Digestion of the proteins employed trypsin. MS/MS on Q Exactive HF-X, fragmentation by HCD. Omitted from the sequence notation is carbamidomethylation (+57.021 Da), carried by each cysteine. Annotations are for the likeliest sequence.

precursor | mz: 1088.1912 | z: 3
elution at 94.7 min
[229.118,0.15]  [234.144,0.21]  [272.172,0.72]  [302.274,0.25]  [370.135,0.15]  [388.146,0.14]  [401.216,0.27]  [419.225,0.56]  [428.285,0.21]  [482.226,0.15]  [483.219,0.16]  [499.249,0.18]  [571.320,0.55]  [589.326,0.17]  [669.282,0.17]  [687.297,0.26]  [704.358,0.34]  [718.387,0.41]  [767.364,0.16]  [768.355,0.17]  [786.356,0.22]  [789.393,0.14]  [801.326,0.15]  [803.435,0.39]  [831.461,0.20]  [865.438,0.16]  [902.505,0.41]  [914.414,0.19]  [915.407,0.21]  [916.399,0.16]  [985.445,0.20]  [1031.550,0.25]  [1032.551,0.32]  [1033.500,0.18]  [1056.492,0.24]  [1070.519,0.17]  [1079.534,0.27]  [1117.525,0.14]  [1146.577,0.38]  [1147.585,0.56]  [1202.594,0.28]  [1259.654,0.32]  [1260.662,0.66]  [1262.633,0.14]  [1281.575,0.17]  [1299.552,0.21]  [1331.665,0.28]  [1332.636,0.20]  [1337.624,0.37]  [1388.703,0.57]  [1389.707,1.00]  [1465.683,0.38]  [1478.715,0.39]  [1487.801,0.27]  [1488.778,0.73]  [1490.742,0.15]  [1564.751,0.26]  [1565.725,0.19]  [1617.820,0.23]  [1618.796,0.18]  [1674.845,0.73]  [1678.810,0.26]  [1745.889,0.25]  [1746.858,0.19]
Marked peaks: 234.144 -> y2 +SK | 419.225 -> y4 +GQ | 589.326 -> y6 +AV | 704.358 -> y7 +D | 803.435 -> y8 +V | 902.505 -> y9 +V | 1202.594 -> y12 +DGQ | 1331.665 -> y13 +E | 1478.715 -> y14 +F | 789.393 -> y15 2+ +V | 1146.577 -> y23 2+ | 401.216 -> y4-H2O | 571.320 -> y6-H2O | 1745.889 -> y17-H2O | 1746.858 -> y17-NH3
Candidate sequences:
* LADGEGEDLAAGGELTVSVFEDGQVVDAVGQSK, probability 0.90
Chemical formula: C138H220N36O55; Calculated monoisotopic mass: 3261.5525 Da; Error: -0.2 ppm; Bond coverage: 11 of 32; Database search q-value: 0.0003; Observed mass: 3261.552 Da